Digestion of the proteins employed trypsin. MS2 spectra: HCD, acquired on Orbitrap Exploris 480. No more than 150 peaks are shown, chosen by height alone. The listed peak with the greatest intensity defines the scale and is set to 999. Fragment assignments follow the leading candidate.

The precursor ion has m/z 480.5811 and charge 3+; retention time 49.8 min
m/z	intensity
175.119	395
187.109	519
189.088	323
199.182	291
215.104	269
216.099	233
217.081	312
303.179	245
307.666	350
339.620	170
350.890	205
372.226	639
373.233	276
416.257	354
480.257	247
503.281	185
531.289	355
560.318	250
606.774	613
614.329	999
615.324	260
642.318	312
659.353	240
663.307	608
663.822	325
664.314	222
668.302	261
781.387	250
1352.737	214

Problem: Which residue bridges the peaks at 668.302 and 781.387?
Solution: Peak-to-peak difference 113.085; matches leucine or isoleucine (L/I), residue mass 113.084.

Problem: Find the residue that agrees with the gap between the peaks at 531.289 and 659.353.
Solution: Difference 128.064, in line with glutamine (Q) (residue mass 128.059).

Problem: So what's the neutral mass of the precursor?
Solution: The calculation (m/z − 1.00728) × 3 returns 1438.721 Da.

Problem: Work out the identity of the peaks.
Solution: 175.12 (y1); 303.18 (y2); 531.29 (y4); 659.35 (y5); 216.10 (b2); 668.30 (b6); 781.39 (b7); 642.32 (y5-NH3)

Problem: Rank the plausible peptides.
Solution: SQVHSELQDLQR
Confidence: 99%